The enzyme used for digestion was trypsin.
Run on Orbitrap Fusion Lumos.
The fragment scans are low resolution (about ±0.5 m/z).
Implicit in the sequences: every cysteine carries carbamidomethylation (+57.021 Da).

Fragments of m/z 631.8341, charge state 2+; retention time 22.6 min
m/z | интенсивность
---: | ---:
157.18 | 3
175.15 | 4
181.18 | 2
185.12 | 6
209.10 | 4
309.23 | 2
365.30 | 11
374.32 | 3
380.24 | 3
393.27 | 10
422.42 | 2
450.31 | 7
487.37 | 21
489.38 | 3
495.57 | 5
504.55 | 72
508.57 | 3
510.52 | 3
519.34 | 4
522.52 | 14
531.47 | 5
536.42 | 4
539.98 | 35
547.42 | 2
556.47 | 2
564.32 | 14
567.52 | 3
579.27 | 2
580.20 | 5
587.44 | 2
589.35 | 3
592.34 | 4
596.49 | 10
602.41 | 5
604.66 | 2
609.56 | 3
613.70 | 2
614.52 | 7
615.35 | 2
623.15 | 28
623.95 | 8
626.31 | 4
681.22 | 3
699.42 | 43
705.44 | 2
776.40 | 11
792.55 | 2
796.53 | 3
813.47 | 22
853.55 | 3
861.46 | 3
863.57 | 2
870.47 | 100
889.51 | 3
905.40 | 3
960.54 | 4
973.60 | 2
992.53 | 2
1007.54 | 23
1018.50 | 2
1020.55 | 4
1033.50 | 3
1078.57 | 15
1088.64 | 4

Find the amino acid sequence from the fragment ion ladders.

The 2+ precursor at m/z 631.8341 corresponds to a neutral mass of 1261.654 Da.

y-ion ladder, read starting at the C-terminus, from H2O plus a proton (19.018):
y1 175.15: +156.13 = R
y3 374.32: +199.17 = a mass that would fit A + K/Q
y4 487.37: +113.05 = L/I
y5 602.41: +115.04 = D
y6 699.42: +97.01 = P
y7 813.47: +114.05 = N
y8 870.47: +57.00 = G
y9 1007.54: +137.07 = H
y10 1078.57: +71.03 = A
Interval from the last y ion to the full peptide (MH+): 184.09 = a mass that would fit A + L/I, or P + S

Series: b; read from: N-terminus; start: a proton (1.007):
b2 185.12: +184.11 = a mass that would fit A + L/I, or P + S
b4 393.27: +208.15 = a mass that would fit A + H
b5 450.31: +57.04 = G
b6 564.32: +114.01 = N
b8 776.40: +212.08 = a mass that would fit D + P, or L/I + V
b9 889.51: +113.11 = L/I
b10 960.54: +71.03 = A
b11 1088.64: +128.10 = K/Q
How far from the last b ion to MH+ minus water? 156.01 = R

Result: [gap 184.11]AHGNPDLA(K/Q)R, incomplete where a mass is shown. Read L as L or I.

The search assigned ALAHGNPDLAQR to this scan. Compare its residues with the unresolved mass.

184.11 = AL (calculated 184.121)
Total: 1261.653 Da calculated, 1261.654 Da from the precursor.

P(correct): 99%
Peak labels:
* 175.15 = y1
* 185.12 = b2
* 365.30 = a4
* 374.32 = y3
* 393.27 = b4
* 450.31 = b5
* 487.37 = y4
* 504.55 = y9 2+
* 539.98 = y10 2+
* 547.42 = b6-NH3
* 564.32 = b6
* 596.49 = y11 2+
* 602.41 = y5
* 623.15 = prec-H2O 2+
* 699.42 = y6
* 776.40 = b8
* 796.53 = y7-NH3
* 813.47 = y7
* 853.55 = y8-NH3
* 861.46 = a9
* 870.47 = y8
* 889.51 = b9
* 960.54 = b10
* 1007.54 = y9
* 1078.57 = y10
* 1088.64 = b11